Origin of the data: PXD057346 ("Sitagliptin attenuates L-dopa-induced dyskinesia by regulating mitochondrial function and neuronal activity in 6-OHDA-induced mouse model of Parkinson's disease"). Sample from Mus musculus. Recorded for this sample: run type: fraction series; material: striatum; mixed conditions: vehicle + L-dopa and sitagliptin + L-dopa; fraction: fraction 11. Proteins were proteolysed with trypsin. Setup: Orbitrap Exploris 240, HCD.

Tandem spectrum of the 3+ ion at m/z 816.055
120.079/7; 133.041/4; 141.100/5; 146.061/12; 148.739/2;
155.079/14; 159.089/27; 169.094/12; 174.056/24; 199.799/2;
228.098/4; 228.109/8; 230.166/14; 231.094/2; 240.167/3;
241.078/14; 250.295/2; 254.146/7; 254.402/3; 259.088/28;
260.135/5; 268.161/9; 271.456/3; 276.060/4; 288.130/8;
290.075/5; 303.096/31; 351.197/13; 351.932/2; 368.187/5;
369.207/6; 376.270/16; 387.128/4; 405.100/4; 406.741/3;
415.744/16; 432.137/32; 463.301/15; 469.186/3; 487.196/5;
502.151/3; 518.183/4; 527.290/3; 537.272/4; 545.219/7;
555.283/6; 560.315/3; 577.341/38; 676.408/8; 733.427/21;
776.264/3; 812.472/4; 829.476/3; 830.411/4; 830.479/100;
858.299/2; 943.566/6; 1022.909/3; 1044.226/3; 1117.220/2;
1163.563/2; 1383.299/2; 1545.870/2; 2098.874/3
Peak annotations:
y1: 376.270
y2: 463.301
y3: 577.341
y4: 676.408
y5: 733.427
y6: 830.479
y6^2: 415.744
y7: 943.566
b1: 174.056
b2: 303.096
b3: 432.137
b4: 545.219
y3-NH3: 560.315
y6-H2O: 812.472
y6-H2O^2: 406.741
a1: 146.061
int. PA-CO: 141.100
int. PG: 155.079
int. PA: 169.094
int. EE-CO: 231.094
int. EE-H2O: 241.078
int. PGV: 254.146
int. EE: 259.088
int. TW-CO: 260.135
int. PAV: 268.161
int. DC[Carbamidomethyl]: 276.060
int. TW: 288.130
int. C[Carbamidomethyl]E: 290.075
int. PGVN: 368.187
int. PAVT: 369.207
int. C[Carbamidomethyl]EP: 387.128
int. DC[Carbamidomethyl]E: 405.100
int. EELD: 487.196
int. DC[Carbamidomethyl]EP: 502.151
int. ELDC[Carbamidomethyl]: 518.183
int. PAVTW: 555.283
C(cam) immonium: 133.041
W immonium: 159.089
intact tag: 230.166
Peptide call: [Acetyl]-MEELDC[Carbamidomethyl]EPAVTWIPGVNSK[TMT6plex] (confidence 99%)
Modified residues: acetylation on the N-terminus, carbamidomethylation on C6 and a TMT 6/10/11-plex tag on K19
Monoisotopic mass: 2445.1759 Da
Explained intensity: 86%
Bond coverage: 11 of 18
Source protein: Nuclear pore complex protein Nup85 (Nup85, Q8R480)
Protein positions: 1-19
Taxon: Mus musculus
Measured neutral mass: 2445.143 Da